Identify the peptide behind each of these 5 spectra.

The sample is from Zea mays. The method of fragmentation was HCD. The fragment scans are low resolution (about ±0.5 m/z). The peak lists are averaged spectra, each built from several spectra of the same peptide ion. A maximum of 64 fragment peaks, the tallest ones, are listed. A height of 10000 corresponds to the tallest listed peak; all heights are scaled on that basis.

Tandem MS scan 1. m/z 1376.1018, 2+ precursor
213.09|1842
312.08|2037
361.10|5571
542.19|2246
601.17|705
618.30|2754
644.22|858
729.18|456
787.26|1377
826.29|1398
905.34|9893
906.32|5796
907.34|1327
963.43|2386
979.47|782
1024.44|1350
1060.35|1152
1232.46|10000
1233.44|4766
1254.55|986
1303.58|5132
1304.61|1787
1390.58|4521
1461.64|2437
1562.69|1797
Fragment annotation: y3+ = 361.10, y6+ = 618.30, y9+ = 963.43, y12+ = 1232.46, y13+ = 1303.58, y14+ = 1390.58, y15+ = 1461.64, y16+ = 1562.69, b7+ = 787.26, b10+ = 1060.35, y6-NH3+ = 601.17, b2-H2O+ = 213.09, b5-NH3+ = 542.19, b8-H2O+ = 826.29, a6+ = 644.22, y12+ 13C = 1233.44, y13+ 13C = 1304.61
Candidates:
* ETQEALDGSEETASAGPDEDTSAVDVK - 90%

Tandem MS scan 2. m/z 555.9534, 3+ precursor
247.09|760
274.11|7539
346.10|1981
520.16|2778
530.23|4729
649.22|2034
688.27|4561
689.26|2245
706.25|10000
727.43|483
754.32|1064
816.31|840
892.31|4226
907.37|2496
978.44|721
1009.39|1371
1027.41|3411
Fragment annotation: y3+ = 346.10, y5+ = 530.23, y7+ = 688.27, y9+ = 816.31, y12+ = 1027.41, b10+ = 907.37, b11+ = 978.44, y12-H2O+ = 1009.39, y16-NH3++ = 754.32
Candidates:
* AAVFLHGGPGAGTSPGNR - 90%

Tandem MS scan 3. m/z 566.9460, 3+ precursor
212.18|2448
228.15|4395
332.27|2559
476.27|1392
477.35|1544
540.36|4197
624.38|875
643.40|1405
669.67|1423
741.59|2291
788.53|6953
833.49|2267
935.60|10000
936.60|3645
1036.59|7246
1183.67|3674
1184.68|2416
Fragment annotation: y3+ = 332.27, y5+ = 540.36, y7+ = 788.53, y8+ = 935.60, y9+ = 1036.59, y10+ = 1183.67, y6-NH3+ = 624.38, y12-H2O++ = 669.67, b15++ or y14-H2O++ = 741.59, y8+ 13C = 936.60, y10+ 13C = 1184.68
Candidates:
* AGASGTAFTFFTHANAK - 90%

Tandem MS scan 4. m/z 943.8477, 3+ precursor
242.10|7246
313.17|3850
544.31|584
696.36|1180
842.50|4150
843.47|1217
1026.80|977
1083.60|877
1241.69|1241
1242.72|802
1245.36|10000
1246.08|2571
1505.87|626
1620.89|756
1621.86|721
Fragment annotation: y7+ = 842.50, y10+ = 1083.60, y12+ = 1241.69, y14+ = 1505.87, y15+ = 1620.89, y23++ = 1245.36, b3+ = 242.10, a4+ = 313.17, y9+ or y19++ = 1026.80, y7+ 13C = 843.47, y12+ 13C = 1242.72, y15+ 13C = 1621.86
Candidates:
* AIGVPEPLSVFVDTYGTGAIPDKEILK - 90%

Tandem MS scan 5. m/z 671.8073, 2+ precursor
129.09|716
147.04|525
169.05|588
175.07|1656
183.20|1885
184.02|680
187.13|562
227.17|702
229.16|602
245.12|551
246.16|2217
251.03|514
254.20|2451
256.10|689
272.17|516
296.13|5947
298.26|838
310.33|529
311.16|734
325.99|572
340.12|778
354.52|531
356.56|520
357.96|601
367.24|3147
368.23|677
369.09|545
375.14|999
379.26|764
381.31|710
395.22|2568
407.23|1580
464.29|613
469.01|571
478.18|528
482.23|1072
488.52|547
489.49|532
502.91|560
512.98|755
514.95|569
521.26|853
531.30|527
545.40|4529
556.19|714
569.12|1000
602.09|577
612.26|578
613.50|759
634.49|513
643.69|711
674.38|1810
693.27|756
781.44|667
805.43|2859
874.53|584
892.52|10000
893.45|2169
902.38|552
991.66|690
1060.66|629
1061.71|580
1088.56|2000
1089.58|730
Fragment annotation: y1+ = 175.07, y2+ = 246.16, y3+ = 375.14, y5+ = 545.40, y6+ = 674.38, y7+ = 805.43, y8+ = 892.52, y9+ = 991.66, y2-NH3+ = 229.16, y8-H2O+ = 874.53, y10-H3PO4+ = 1060.66, b3-H3PO4+ = 254.20, b5-NH3+ = 521.26, y8+ 13C = 893.45
Candidates:
* ALS[Phospho]VSMEGIEAR - 90%
* ALSVS[Phospho]MEGIEAR - 5%
The fragments leave the site open.